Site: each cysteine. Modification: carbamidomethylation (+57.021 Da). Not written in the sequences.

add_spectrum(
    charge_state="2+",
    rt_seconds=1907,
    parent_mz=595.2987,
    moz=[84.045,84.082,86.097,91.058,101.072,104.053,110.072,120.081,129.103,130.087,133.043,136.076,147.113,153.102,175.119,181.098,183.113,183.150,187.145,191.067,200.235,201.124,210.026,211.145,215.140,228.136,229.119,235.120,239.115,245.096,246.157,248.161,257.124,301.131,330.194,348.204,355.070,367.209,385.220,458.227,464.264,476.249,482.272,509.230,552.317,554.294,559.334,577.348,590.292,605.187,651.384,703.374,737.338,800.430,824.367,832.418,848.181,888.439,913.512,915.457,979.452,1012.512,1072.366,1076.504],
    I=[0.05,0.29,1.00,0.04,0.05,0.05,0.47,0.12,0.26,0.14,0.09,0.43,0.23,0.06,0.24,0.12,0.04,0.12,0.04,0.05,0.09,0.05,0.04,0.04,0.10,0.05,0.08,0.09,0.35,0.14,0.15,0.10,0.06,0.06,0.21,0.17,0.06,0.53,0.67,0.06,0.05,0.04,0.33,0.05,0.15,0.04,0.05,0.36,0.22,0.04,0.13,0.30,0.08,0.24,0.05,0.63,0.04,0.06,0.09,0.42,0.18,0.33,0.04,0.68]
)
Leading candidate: IPM(ox)ELNTEAR (firm, 99%)
Modifications: oxidation on M3
Chemical formula: C49H84N14O18S
Calculated mass: 1188.5809 Da
Mass error: +1.7 ppm
Bond coverage: 8 of 9
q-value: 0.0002
Assignments: 84.045 imm. E-H2O, 86.097 imm. L/I, 104.053 imm. M, 175.119 y1, 183.150 a2, 211.145 b2, 246.157 y2, 458.227 internal ELNT, 476.249 y4, 590.292 y5, 703.374 y6, 832.418 y7, 915.457 y8-CH4SO, 979.452 y8, 1012.512 y9-CH4SO, 1076.504 y9

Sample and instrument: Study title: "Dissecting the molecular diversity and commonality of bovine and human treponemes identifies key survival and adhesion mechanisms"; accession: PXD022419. The digesting enzyme was trypsin. Recorded on Q Exactive.